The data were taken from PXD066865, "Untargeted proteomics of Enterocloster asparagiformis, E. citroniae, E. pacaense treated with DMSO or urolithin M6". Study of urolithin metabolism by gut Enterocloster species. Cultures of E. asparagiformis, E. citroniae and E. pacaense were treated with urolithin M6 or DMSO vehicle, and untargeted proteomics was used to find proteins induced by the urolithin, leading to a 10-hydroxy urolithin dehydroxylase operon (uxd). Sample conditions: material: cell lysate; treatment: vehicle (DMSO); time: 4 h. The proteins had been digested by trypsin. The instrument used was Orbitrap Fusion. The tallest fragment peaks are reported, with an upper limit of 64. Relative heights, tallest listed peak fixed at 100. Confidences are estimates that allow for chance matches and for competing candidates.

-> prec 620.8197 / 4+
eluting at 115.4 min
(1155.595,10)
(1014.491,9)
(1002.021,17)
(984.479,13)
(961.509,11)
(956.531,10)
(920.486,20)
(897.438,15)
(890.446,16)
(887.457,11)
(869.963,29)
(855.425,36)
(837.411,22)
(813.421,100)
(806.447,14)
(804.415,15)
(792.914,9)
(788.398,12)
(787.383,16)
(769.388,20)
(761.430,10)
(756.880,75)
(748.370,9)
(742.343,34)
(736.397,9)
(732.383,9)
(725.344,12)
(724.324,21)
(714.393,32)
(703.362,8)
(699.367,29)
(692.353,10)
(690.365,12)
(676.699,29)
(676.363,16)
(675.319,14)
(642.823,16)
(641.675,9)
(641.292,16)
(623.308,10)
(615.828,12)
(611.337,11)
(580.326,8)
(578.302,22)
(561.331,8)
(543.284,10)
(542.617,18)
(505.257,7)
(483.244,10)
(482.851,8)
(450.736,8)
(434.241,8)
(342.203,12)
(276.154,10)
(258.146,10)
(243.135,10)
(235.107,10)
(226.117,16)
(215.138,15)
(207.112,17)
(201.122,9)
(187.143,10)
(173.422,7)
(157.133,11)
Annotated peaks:
- y14^2, 813.421
- y13^2, 756.880
- b7, 855.425
- b6, 742.343
- y12^2, 699.367
- y15^2, 869.963
- b7-H2O, 837.411
- y10^2, 578.302
- b6-H2O, 724.324
- y16^2, 920.486
- y14^3, 542.617
- internal YA-CO, 207.112
- y17^2, 1002.021
- y11^2, 642.823
- y8, 890.446
- b5, 641.292
- b2-H2O, 226.117
- internal TL, 215.138
- y14-H2O^2, 804.415
- y6, 690.365
- internal LLD, 342.203
- internal TL-CO, 187.143
- y10, 1155.595
- y2, 276.154
- y2-H2O, 258.146
- internal YA, 235.107
- internal LE, 243.135
- y13-NH3^2, 748.370
First choice: DKYAYTLLDLEHKAEEATIEK
ID confidence: almost certain
Elemental formula: C111H174N26O38
Calculated monoisotopic mass: 2479.2482 Da
Mass error: +0.6 ppm
Explained intensity: 59%
Protein: D-3-phosphoglycerate dehydrogenase (ABID13_005657, A0A3E2VJQ4)
Position in protein: 353-373
Neutral mass: 2479.250 Da
Order taken from the database: D1-A4, H12-K13, A14-E15, E16-I19, E20-K21